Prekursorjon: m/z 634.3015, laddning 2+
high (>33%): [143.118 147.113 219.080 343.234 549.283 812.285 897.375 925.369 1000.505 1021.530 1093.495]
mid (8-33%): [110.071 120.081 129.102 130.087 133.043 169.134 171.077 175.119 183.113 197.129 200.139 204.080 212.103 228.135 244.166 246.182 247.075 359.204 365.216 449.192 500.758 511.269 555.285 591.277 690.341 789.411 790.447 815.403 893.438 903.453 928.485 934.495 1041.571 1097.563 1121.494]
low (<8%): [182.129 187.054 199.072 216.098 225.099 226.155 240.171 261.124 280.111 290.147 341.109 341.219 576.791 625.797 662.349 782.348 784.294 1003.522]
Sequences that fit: unidentified
Neutral mass: 1266.588 Da

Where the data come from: The digesting enzyme was trypsin. The instrument was Q Exactive.